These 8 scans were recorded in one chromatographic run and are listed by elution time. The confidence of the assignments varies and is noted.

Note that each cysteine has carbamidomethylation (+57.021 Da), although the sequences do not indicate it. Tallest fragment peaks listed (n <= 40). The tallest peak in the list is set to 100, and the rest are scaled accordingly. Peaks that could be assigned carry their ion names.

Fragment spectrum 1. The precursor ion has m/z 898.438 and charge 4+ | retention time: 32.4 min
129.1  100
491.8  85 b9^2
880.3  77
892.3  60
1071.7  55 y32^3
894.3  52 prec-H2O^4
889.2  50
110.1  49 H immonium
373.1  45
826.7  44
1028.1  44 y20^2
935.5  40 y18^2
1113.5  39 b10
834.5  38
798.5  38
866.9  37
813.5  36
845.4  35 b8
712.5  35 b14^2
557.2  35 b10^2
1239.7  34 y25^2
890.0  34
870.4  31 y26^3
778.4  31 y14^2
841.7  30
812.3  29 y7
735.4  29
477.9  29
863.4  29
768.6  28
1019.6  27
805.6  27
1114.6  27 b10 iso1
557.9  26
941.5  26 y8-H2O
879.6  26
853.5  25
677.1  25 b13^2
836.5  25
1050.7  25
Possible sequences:
* SYKPNLAAHMPAAALNAAGSVHSPSTSM[Oxidation]ATSSQYR	0.90

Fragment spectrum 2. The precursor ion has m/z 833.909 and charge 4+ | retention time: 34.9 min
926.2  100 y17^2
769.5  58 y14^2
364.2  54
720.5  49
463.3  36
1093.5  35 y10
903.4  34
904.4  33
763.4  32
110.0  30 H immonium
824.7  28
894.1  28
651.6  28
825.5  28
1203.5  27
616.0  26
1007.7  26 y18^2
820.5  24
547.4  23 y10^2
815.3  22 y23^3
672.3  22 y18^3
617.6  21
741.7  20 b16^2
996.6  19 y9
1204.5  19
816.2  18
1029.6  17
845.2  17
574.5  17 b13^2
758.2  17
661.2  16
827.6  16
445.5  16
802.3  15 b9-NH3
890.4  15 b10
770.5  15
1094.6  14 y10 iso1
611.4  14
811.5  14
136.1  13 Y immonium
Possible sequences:
* AERPGPPGGAVSATAYPDTPAEFPPHLQAGAM[Oxidation]R	0.90

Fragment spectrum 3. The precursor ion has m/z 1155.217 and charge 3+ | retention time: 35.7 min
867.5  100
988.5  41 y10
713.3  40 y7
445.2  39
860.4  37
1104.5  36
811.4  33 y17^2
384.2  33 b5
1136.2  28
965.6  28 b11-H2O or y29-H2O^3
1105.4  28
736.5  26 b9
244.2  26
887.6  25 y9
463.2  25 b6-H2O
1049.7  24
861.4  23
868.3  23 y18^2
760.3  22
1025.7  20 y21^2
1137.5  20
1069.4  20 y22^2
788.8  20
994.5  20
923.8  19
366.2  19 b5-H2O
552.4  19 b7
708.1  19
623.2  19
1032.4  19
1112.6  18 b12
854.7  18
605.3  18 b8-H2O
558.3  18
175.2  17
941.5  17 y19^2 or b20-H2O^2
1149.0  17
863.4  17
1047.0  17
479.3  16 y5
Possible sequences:
* APGSAPAALCSESQSPAFLGTSSSTLTSSPHSGTSK	0.90

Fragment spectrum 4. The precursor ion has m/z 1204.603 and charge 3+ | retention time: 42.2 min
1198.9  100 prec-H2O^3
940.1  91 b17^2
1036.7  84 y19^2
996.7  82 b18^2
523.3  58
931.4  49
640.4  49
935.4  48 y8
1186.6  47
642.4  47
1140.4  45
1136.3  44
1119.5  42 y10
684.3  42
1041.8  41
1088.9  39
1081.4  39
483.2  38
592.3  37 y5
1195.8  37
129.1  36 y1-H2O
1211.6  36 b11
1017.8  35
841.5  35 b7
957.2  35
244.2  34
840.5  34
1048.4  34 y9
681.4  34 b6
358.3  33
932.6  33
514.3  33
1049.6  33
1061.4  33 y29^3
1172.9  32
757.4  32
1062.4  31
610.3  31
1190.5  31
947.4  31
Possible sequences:
* TSNQLHCTLGVEISPKLLAGEEDALNQTSEQTK	0.90

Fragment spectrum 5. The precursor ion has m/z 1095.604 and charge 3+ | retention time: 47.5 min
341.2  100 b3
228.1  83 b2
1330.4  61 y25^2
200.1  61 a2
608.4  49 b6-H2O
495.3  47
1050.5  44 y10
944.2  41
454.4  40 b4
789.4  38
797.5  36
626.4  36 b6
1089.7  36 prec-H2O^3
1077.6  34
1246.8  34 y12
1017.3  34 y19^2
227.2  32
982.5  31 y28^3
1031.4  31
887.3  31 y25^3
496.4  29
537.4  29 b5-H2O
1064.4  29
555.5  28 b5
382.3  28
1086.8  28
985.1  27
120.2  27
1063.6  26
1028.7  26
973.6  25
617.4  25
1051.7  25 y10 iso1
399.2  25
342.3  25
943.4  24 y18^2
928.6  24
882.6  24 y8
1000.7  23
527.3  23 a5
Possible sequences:
* NILLTAPESSILM[Oxidation]PESVVKPVPAPQAVQPSR	0.90

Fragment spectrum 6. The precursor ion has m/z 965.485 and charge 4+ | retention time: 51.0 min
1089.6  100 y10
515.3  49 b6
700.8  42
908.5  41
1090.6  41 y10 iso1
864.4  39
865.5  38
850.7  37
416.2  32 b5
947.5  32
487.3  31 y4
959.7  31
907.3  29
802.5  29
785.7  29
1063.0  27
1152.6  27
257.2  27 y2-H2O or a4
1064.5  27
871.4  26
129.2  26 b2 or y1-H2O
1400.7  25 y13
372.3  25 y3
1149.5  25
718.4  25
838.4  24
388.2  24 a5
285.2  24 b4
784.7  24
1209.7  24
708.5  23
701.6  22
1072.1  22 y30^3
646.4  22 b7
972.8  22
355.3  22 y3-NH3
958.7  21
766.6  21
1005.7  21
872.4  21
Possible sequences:
* AGGVMVMPEGADTVSRPSPDYPMLPTIPLSAFSDPKK	0.90

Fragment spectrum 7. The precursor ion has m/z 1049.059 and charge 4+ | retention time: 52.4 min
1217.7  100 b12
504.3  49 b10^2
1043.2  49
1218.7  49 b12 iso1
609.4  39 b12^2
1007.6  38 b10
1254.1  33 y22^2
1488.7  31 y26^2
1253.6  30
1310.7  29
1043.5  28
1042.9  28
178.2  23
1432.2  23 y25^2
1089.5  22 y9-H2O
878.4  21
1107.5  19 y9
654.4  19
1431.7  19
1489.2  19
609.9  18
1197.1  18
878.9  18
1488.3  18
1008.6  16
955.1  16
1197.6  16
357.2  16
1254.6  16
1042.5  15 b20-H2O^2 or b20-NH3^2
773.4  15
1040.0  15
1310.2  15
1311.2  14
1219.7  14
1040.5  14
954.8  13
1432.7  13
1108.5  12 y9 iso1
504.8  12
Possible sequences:
* GGLSDDHVLILPIGHYQSVVELSAEVVEEVEKYKATLR	0.60
* NAQHVEVESIPLPDM[Oxidation]PHAPSNILIQDIPLPGAQPPSILK picked at isotope +1	0.15
* none of these	0.25
The evidence is split between these peptides.

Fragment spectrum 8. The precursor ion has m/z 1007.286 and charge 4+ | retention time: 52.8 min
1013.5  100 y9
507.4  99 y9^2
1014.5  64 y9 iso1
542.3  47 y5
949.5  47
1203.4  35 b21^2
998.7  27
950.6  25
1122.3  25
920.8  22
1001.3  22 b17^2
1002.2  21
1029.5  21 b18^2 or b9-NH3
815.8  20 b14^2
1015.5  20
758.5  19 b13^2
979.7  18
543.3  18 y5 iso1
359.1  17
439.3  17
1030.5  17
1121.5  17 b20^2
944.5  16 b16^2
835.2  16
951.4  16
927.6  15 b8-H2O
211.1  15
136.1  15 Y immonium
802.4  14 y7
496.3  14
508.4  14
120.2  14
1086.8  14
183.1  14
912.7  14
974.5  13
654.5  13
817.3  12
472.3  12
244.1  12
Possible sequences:
* KPLRYEASTNELINEELGIAYPIIDGIPNM[Oxidation]IPQAAR	0.90

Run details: Recorded for this sample: run type: standard; material: synthetic tryptic peptide pool. Which instrument and fragmentation? Orbitrap Fusion ETD and HCD. Fragment m/z values are accurate only to about 0.5. Origin: chemical peptide synthesis.